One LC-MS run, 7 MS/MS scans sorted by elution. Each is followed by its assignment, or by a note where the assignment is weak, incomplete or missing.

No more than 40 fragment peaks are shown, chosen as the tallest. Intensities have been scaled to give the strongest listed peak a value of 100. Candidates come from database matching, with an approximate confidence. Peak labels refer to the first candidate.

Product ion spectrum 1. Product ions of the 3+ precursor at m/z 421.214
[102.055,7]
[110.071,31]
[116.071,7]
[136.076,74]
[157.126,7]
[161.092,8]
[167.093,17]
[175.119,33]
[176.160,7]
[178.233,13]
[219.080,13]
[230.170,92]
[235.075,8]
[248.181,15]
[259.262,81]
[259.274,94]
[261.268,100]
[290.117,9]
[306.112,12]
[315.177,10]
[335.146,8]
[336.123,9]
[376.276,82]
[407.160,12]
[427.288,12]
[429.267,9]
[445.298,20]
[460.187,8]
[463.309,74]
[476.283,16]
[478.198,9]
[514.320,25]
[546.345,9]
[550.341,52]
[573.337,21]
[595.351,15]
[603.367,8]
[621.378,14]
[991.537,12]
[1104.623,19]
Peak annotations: 136.08 imm(Y), 161.09 a2, 230.17 cleaved tag, 290.12 internal-M(ox)AA, 306.11 internal-SM(ox)A, 336.12 b3, 376.28 y1, 407.16 b4, 445.30 y2-18, 460.19 b5-18, 463.31 y2, 478.20 b5, 550.34 y3, 603.37 y4-18, 621.38 y4
Proposed peptide: TSM(ox)AAYASSK(tmt)
Certainty: 99%
Calculated mass: 1260.6223 Da
Residues the ladder does not order: T1-M3

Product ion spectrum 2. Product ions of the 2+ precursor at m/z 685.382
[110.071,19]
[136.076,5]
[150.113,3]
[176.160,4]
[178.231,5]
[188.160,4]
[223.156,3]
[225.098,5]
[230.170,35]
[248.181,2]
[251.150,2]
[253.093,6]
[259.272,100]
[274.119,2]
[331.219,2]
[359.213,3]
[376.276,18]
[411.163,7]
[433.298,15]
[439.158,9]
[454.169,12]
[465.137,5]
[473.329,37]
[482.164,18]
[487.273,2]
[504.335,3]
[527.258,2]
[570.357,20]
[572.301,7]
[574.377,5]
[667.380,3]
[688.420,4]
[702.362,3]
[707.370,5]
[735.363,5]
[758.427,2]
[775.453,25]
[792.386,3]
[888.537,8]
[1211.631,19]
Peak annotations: 136.08 imm(Y), 230.17 cleaved tag, 331.22 a1, 359.21 b1, 376.28 y1, 487.27 b2, 504.34 y2, 702.36 b4
Proposed peptide: (tmt)-EQTNYQK(tmt) with an M+1 precursor
Certainty: 60%

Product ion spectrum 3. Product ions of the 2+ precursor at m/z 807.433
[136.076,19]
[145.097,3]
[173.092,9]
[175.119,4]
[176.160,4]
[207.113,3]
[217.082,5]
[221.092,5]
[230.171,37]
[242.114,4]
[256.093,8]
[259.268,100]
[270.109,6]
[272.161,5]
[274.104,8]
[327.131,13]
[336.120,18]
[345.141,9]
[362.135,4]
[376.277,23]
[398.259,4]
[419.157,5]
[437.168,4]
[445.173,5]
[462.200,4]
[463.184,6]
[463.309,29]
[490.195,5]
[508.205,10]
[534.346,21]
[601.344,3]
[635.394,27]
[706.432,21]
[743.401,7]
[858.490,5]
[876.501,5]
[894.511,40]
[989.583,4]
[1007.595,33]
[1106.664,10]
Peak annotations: 136.08 imm(Y), 145.10 internal-TA-28, 173.09 internal-TA, 217.08 internal-DT, 221.09 b2, 230.17 cleaved tag, 256.09 internal-GDT-18, 272.16 internal-TAV, 274.10 internal-GDT, 336.12 b3, 345.14 internal-GDTA, 376.28 y1, 419.16 b4-18, 437.17 b4, 463.31 y2, 490.20 b5-18, 508.21 b5, 534.35 y3, 635.39 y4, 706.43 y5, 876.50 y7-18, 894.51 y7, 989.58 y8-18, 1007.60 y8, 1106.66 y9
Proposed peptide: YGDTAVLSTATASK(tmt)
Certainty: 99%
Calculated mass: 1612.8511 Da
Residues the ladder does not order: Y1-G2, S8-T9

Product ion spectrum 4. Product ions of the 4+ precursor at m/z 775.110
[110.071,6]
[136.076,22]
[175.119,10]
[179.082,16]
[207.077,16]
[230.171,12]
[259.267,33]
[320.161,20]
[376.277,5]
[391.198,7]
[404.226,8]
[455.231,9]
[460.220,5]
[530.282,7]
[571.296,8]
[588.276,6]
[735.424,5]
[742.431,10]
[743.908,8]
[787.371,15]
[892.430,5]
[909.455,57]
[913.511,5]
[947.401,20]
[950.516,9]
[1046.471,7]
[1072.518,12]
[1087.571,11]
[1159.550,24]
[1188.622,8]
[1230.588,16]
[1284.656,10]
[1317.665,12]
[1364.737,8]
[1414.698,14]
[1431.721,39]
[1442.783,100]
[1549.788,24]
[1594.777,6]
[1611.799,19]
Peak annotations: 110.07 imm(H), 136.08 imm(Y), 175.12 y1, 230.17 cleaved tag, 571.30 y5, 735.42 b5, 787.37 y7, 947.40 y8, 950.52 b8, 1046.47 y9, 1087.57 b9, 1188.62 b10, 1317.67 b11, 1431.72 b12, 1611.80 b14-18
Proposed peptide: (tmt)-VVSGYTGGHTENPTYEEVC(cam)SETTGHR with an M+1 precursor
Certainty: 90%
Calculated mass: 3095.4093 Da
Residues the ladder does not order: V1-Y5, T6-G8, P13-E17, S20-E21, T22-H25

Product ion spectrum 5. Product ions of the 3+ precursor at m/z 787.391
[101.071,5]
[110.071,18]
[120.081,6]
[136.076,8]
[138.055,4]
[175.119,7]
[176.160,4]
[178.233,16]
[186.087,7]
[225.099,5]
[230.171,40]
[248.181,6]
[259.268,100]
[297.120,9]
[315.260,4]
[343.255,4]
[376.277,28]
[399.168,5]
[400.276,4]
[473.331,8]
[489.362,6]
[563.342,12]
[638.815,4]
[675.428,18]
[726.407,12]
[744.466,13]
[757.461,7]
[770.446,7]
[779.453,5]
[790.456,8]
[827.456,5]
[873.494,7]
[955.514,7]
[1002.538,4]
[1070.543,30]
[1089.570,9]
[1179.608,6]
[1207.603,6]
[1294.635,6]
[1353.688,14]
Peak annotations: 101.07 imm(Q), 110.07 imm(H), 136.08 imm(Y), 230.17 cleaved tag, 315.26 a1, 343.26 b1, 376.28 y1, 400.28 b2, 489.36 y2, 563.34 b3, 638.82 b9-18^2+, 675.43 y4, 726.41 b4, 790.46 y5, 827.46 b5, 873.49 y6-64, 955.51 b6, 1002.54 y7-64, 1070.54 b7, 1089.57 y8-64, 1179.61 a8, 1207.60 b8, 1294.64 b9
Proposed peptide: (tmt)-IGYYTQDHSEM(ox)N(deam)GELK(tmt)
Certainty: 90%
Calculated mass: 2359.1408 Da
Residues the ladder does not order: E10-M11, G13-E14

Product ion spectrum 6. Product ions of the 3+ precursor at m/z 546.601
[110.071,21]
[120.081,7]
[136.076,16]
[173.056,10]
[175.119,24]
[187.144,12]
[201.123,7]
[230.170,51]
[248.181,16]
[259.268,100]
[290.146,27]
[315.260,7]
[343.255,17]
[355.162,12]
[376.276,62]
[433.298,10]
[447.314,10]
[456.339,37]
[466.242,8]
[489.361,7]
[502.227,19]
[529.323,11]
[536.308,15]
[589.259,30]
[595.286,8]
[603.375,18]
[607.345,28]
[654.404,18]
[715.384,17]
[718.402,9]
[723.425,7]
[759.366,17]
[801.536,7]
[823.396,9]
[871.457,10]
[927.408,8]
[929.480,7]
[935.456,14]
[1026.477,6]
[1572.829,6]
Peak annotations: 175.12 y1, 230.17 cleaved tag, 290.15 y2, 315.26 a1, 343.26 b1, 456.34 b2, 502.23 y4, 589.26 y5, 603.38 b3, 654.40 b4-64, 718.40 b4, 759.37 y7, 871.46 b6-64, 935.46 b6
Proposed peptide: (tmt)-ILM(ox)DC(cam)GISPDDR with an M+1 precursor
Certainty: 99%
Calculated mass: 1635.7799 Da
Residues the ladder does not order: P9-D10

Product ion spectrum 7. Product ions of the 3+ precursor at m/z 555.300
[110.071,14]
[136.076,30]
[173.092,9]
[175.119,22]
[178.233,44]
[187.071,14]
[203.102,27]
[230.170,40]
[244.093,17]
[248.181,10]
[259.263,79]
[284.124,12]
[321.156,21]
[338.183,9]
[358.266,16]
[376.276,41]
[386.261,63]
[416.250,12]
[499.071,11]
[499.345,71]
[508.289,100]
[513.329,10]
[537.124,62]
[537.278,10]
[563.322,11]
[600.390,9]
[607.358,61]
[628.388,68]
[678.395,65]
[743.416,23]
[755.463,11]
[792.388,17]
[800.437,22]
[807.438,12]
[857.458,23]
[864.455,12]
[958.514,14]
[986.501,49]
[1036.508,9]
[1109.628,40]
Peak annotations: 136.08 imm(Y), 175.12 y1, 187.07 internal-GE, 230.17 cleaved tag, 244.09 internal-GGE, 321.16 y2-17, 338.18 y2, 358.27 a2, 386.26 b2, 499.35 b3, 508.29 y4, 600.39 a4, 607.36 y5, 628.39 b4, 678.40 y6, 743.42 b5, 800.44 b6, 807.44 y7, 857.46 b7, 864.46 y8, 986.50 b8, 1036.51 y10
Proposed peptide: (tmt)-GVLEN(deam)GGEAVGLYR
Certainty: 99%
Calculated mass: 1662.8780 Da
Residues the ladder does not order: G1-V2, G11-L12

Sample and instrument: Species sampled: Bacillus subtilis PY79. The sample: strain: PY79; material: mature spores; extract: high pH reversed-phase peptide fraction; fraction: 2. Cleaved with trypsin. Which instrument? Orbitrap Fusion.